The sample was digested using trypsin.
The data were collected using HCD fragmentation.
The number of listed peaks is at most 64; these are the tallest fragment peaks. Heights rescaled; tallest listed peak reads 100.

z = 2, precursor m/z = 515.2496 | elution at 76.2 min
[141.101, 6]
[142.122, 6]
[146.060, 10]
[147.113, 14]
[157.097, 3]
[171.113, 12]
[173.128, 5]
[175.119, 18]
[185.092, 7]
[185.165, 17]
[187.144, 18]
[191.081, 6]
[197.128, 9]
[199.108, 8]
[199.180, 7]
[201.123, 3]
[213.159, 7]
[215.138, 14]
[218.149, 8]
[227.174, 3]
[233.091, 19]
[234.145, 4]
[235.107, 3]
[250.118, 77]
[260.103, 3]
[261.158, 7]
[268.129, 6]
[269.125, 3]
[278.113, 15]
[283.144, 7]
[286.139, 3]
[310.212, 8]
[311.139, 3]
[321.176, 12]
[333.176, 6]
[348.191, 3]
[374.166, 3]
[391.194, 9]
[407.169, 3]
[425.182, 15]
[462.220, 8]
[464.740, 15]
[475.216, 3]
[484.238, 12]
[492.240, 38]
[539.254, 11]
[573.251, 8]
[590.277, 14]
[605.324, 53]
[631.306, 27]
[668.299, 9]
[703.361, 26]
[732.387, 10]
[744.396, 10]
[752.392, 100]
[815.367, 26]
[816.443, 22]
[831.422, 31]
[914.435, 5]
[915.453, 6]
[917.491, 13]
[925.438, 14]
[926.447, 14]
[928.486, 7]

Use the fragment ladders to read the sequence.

Taking the precursor at m/z 515.2496 with its charge of 2+, we get a neutral mass of 1028.485 Da.

y ladder (C-terminus first), start = water + proton (19.018):
y1 175.119: +156.101 = R
y3 391.194: +216.075 = a gap (could be D + T, or E + S, in either order)
y4 492.240: +101.046 = T
y5 605.324: +113.084 = L/I
y6 752.392: +147.068 = F
y7 915.453: +163.061 = Y
Intact peptide (MH+) less the final y ion: 114.04 = N

b fragments, read from the N-terminus, starting with one proton (1.007):
b2 278.113: +277.106 = a gap (could be N + Y, in either order)
b3 425.182: +147.069 = F

Together the steps give NYFLT(216.075 Da)R, with each open stretch written as its mass. Mass does not tell L from I, so L stands for either.

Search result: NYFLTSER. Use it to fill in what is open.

SE weighs 216.075, for the gap of 216.075.
Peptide mass: 1028.493 Da (calculated).

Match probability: 90%
Marked peaks: 175.119 = y1, 391.194 = y3, 492.240 = y4, 605.324 = y5, 752.392 = y6, 915.453 = y7, 278.113 = b2, 425.182 = b3, 374.166 = y3-NH3, 475.216 = y4-NH3, 260.103 = b2-H2O, 407.169 = b3-H2O, 250.118 = a2